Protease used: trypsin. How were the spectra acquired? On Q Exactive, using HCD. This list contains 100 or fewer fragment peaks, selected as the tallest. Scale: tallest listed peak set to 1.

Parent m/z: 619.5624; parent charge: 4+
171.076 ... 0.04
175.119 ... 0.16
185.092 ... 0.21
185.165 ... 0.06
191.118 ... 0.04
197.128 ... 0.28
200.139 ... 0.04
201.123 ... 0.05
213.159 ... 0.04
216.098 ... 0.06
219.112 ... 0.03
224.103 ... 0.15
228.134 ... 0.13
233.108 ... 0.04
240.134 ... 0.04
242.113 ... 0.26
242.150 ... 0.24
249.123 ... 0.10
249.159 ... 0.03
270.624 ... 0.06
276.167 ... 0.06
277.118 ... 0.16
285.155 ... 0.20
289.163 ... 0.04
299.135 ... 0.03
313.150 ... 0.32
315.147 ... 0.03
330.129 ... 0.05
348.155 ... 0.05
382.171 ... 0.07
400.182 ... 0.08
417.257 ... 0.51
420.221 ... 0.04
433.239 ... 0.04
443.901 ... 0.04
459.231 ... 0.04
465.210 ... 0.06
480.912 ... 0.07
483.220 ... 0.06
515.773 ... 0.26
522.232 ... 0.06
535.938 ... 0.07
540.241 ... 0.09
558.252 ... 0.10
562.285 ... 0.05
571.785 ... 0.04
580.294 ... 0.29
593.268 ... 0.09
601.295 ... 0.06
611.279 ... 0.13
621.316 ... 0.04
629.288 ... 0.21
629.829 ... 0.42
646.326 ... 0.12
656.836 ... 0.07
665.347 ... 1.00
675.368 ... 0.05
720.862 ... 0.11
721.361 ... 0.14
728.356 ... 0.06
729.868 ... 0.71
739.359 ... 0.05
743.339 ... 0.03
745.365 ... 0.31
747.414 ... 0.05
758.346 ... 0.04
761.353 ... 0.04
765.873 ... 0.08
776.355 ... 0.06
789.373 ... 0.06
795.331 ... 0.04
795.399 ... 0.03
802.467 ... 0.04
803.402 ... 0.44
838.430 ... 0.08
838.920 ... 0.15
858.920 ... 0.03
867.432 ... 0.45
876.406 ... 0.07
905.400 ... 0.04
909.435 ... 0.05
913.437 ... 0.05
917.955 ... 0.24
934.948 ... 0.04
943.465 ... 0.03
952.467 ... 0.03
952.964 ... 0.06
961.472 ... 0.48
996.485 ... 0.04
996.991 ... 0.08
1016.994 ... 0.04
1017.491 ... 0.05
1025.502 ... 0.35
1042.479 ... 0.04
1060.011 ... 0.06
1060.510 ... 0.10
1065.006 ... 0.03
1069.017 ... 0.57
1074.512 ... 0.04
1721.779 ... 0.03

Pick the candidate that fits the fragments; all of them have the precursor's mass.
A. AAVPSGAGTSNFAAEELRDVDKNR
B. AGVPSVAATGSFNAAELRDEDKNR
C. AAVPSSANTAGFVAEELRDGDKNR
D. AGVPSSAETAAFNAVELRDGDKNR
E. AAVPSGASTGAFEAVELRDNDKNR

Answer: E
b and y ion matches: 12 for A, 6 for B, 11 for C, 5 for D and 25 for E.

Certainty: 0.99
Fragment assignments:
ion	m/z
y1+	175.119
y2+	289.163
y3+	417.257
y5+	646.326
y6+	761.353
y7++	459.231
y8++	515.773
y9++	580.294
y10++	629.829
y10+++	420.221
y11++	665.347
y11+++	443.901
y12++	729.868
y13++	803.402
y13+++	535.938
y14++	838.920
y15++	867.432
y16++	917.955
y17++	961.472
y18++	996.991
y19++	1025.502
y20++	1069.017
y21+++	745.365
b3+	242.150
b12+	1017.491
y6-H2O+	743.339
y9-NH3++	571.785
y10-NH3++	621.316
y11-NH3++	656.836
y12-H2O++	720.862
y12-NH3++	721.361
y15-NH3++	858.920
y16-NH3++	909.435
y17-H2O++	952.467
y17-NH3++	952.964
y19-NH3++	1016.994
y20-H2O++	1060.011
y20-NH3++	1060.510
internal PS	185.092
internal AF-CO	191.118
internal VP	197.128
internal SGA	216.098
internal AF	219.112
internal PSG-H2O	224.103
internal PSG	242.113
internal FE-CO	249.123
internal FE	277.118
internal PSGA	313.150
internal AFE	348.155
internal PSGAS	400.182